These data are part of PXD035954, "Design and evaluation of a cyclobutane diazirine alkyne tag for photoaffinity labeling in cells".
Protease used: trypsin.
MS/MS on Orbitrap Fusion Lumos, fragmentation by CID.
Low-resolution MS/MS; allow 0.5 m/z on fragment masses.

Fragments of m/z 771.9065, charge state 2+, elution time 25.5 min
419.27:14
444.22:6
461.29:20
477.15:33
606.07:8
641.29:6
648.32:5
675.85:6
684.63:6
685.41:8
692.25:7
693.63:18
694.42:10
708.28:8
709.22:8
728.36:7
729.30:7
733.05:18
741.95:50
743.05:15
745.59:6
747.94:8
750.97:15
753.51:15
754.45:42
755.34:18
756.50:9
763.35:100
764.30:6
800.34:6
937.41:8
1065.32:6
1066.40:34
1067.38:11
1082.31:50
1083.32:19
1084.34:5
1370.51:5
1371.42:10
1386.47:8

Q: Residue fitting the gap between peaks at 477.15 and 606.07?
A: Observed 128.92, residue mass 129.04, matched to glutamate (E).

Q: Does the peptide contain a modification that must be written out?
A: Yes. What should be reported: a TMTpro tag on the N-terminus.

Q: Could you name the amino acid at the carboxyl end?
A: That is arginine (R).

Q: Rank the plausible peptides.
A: (+304.21)-RPGANHEGSASR (prob. 0.99)

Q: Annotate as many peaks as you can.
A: 477.15 -> y5; 606.07 -> y6 +E; 1082.31 -> y11; 461.29 -> b1 +(+304.21)-R; 800.34 -> b5; 937.41 -> b6 +H; 1066.40 -> b7 +E; 641.29 -> b10²⁺ +GSA; 1065.32 -> y11-NH3; 1067.38 -> b7+i; 1083.32 -> y11+i

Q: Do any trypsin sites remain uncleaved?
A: Zero missed sites.